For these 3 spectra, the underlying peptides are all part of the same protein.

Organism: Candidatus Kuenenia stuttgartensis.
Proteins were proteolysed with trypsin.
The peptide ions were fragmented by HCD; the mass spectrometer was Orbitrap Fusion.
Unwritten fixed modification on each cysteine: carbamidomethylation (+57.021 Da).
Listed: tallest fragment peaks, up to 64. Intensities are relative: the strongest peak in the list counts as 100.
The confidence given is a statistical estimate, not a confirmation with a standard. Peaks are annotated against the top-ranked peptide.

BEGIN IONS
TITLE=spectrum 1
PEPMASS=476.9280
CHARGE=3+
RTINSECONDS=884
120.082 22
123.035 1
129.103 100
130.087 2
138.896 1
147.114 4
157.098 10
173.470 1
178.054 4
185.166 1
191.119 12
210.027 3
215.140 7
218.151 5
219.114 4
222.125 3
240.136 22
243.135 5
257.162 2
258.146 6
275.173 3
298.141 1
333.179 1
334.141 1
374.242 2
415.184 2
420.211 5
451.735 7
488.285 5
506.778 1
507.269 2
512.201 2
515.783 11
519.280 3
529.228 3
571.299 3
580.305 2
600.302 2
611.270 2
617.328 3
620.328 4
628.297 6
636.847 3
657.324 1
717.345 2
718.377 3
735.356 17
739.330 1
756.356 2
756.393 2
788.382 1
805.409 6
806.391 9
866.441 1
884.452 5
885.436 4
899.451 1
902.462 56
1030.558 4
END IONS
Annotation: 147.114 y1+ +K, 275.173 y2+ +Q, 374.242 y3+ +V, 488.285 y4+ +N, 617.328 y5+ +E, 718.377 y6+ +T, 805.409 y7+ +S, 902.462 y8+ +P, 451.735 y8++, 1030.558 y9+ +K, 515.783 y9++, 580.305 y10++ +E, 636.847 y11++ +I, 157.098 b2+ +GV, 130.087 y1-NH3+, 257.162 y2-H2O+, 258.146 y2-NH3+, 600.302 y5-NH3+, 788.382 y7-NH3+, 884.452 y8-H2O+, 885.436 y8-NH3+, 506.778 y9-H2O++, 507.269 y9-NH3++, 571.299 y10-H2O++, 129.103 a2+, 215.140 internal IE-CO, 243.135 internal IE, 415.184 internal PSTE, 529.228 internal PSTEN, 628.297 internal PSTENV
Rank 1: GVIEKPSTENVQK
Probability: 99%

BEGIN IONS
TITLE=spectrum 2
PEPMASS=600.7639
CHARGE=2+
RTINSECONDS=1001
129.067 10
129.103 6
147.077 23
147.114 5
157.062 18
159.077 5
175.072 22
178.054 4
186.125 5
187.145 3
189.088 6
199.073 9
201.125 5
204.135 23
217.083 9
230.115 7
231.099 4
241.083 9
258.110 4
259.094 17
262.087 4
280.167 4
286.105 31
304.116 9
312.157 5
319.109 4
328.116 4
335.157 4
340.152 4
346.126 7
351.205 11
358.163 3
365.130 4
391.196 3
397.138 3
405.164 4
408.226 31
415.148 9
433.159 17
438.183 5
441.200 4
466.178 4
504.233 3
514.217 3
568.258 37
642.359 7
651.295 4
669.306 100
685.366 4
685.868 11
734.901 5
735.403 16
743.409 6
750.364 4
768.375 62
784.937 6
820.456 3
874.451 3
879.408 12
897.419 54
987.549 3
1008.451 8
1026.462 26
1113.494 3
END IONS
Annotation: 147.114 y1+ +K, 204.135 y2+ +G, 351.205 y3+ +F, 408.226 y4+ +G, 568.258 y5+ +C, 669.306 y6+ +T, 335.157 y6++, 768.375 y7+ +V, 897.419 y8+ +E, 1026.462 y9+ +E, 1113.494 y10+ +S, 175.072 b2+ +SS, 304.116 b3+ +E, 433.159 b4+ +E, 129.103 y1-H2O+, 186.125 y2-H2O+, 391.196 y4-NH3+, 651.295 y6-H2O+, 750.364 y7-H2O+, 879.408 y8-H2O+, 1008.451 y9-H2O+, 157.062 b2-H2O+, 286.105 b3-H2O+, 415.148 b4-H2O+, 514.217 b5-H2O+, 147.077 a2+, 405.164 a4+, 189.088 internal SE-CO, 199.073 internal SE-H2O, 201.125 internal VT, 217.083 internal SE, 231.099 internal EE-CO, 241.083 internal EE-H2O, 259.094 internal EE, 262.087 internal TC, 319.109 internal TCG, 328.116 internal SEE-H2O, 340.152 internal EEV-H2O, 346.126 internal SEE, 358.163 internal EEV, 365.130 internal CGF, 466.178 internal TCGF
Rank 1: SSEEVTCGFGK
Probability: 99%

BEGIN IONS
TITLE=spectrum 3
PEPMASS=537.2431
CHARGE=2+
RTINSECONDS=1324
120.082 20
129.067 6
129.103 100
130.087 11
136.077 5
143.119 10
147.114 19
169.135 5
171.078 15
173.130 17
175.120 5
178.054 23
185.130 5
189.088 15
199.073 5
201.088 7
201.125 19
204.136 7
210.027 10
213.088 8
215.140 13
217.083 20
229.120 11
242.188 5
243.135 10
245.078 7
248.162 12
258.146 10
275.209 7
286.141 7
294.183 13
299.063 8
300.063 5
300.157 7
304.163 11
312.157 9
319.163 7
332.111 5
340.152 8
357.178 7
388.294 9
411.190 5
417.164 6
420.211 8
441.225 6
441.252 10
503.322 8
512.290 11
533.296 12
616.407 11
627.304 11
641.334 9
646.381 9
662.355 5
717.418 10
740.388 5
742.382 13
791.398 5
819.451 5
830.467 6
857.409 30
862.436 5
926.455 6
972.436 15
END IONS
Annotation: 147.114 y1+ +K, 294.183 y2+ +F, 441.252 y3+ +F, 512.290 y4+ +A, 641.334 y5+ +E, 742.382 y6+ +T, 857.409 y7+ +D, 972.436 y8+ +D, 217.083 b2+ +TD, 332.111 b3+ +D, 129.103 y1-H2O+, 130.087 y1-NH3+, 199.073 b2-H2O+, 189.088 a2+, 417.164 internal DTEA, 120.082 imm. F
Rank 1: TDDTEAFFK
Probability: 99%

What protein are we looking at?
Methylthioribose-1-phosphate isomerase (mtnA, A0A2C9CD35, Kuenenia stuttgartiensis).

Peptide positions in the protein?
TDDTEAFFK (71-79), SSEEVTCGFGK (293-303), GVIEKPSTENVQK (333-345).

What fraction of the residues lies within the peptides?
Sequence coverage is 9% (33 of 349 residues).